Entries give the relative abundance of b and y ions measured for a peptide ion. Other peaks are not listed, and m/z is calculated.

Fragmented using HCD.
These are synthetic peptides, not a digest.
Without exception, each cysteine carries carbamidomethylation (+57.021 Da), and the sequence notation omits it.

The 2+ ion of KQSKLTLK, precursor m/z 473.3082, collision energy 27
(147.113, 79) "y1"
(257.161, 14) "b2"
(260.197, 20) "y2"
(344.193, 5) "b3"
(361.245, 12) "y3"
(400.255, 12) "b7^2+"
(409.261, 21) "y7^2+"
(472.288, 5) "b4"
(474.329, 11) "y4"
(585.372, 9) "b5"
(602.424, 7) "y5"
(686.420, 8) "b6"
(689.456, 84) "y6"
(799.504, 47) "b7"
(817.514, 100) "y7"

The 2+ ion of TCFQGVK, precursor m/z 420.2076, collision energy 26
(147.113, 14) "y1"
(262.086, 31) "b2"
(303.203, 12) "y3"
(369.684, 22) "y6^2+"
(409.154, 2) "b3"
(431.261, 9) "y4"
(578.330, 100) "y5"
(594.234, 2) "b5"
(738.360, 31) "y6"

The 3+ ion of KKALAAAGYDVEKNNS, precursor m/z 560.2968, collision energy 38
(106.050, 19) "y1"
(129.102, 100) "b2^2+"
(220.093, 7) "y2"
(256.681, 2) "b5^2+"
(257.197, 19) "b2"
(292.200, 6) "b6^2+"
(327.719, 4) "b7^2+"
(328.234, 19) "b3"
(334.136, 14) "y3"
(345.674, 3) "y6^2+"
(356.229, 5) "b8^2+"
(437.761, 2) "b9^2+"
(441.318, 15) "b4"
(462.231, 51) "y4"
(495.274, 15) "b10^2+"
(512.355, 33) "b5"
(544.809, 1) "b11^2+"
(583.393, 45) "b6"
(591.273, 42) "y5"
(654.430, 21) "b7"
(690.342, 19) "y6"
(711.451, 50) "b8"
(730.399, 2) "b14^2+"
(805.369, 23) "y7"
(874.515, 6) "b9"
(968.432, 2) "y8"
(989.541, 14) "b10"
(1025.453, 3) "y9"
(1088.610, 2) "b11"
(1217.652, 2) "b12"